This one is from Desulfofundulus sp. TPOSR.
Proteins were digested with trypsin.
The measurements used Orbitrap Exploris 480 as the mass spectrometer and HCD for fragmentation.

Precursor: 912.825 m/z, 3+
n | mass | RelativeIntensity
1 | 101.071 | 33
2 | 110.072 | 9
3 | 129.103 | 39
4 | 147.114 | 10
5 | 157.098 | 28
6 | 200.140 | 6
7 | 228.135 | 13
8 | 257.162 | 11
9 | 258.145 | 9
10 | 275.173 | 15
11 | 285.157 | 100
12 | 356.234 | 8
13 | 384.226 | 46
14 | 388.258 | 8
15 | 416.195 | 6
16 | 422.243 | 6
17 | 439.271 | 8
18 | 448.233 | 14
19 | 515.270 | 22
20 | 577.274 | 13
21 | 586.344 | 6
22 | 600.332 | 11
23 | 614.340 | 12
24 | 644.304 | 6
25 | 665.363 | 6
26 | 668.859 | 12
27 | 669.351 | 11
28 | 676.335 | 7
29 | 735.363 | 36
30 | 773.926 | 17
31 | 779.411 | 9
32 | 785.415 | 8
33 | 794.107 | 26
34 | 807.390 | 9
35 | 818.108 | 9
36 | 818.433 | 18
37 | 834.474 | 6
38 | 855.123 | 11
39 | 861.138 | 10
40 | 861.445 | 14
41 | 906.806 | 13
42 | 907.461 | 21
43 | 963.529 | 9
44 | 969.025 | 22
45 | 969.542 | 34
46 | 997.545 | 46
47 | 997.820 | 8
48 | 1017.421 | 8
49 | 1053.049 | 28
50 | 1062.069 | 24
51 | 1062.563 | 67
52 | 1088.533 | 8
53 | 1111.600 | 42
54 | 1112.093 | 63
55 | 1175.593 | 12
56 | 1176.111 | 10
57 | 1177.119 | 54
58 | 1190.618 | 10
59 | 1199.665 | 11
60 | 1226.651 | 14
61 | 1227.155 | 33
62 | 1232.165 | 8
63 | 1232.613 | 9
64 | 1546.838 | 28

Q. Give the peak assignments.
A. 101.071 -> Q immonium, 110.072 -> H immonium, 129.103 -> a2, 147.114 -> y1, 157.098 -> b2, 200.140 -> int(VQ-CO), 228.135 -> int(VQ), 257.162 -> a3, 258.145 -> y2-NH3, 275.173 -> y2, 285.157 -> b3, 356.234 -> a4, 384.226 -> b4, 388.258 -> y3, 515.270 -> b5, 586.344 -> a6, 600.332 -> y10++, 614.340 -> b6, 668.859 -> y11++, 773.926 -> y13++, 818.108 -> y22+++, 834.474 -> y7, 906.806 -> p-H2O+++, 963.529 -> y8, 969.025 -> y17++, 997.545 -> y18++, 1053.049 -> b20++, 1062.069 -> y19++, 1111.600 -> y20++, 1112.093 -> y20++ isotope, 1177.119 -> y21++, 1190.618 -> b12, 1199.665 -> y10, 1226.651 -> y22++, 1227.155 -> y22++ isotope, 1546.838 -> y13

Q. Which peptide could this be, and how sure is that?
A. {"GVQVMVEGPGHVPIHHVETTMLLQK": "90%"}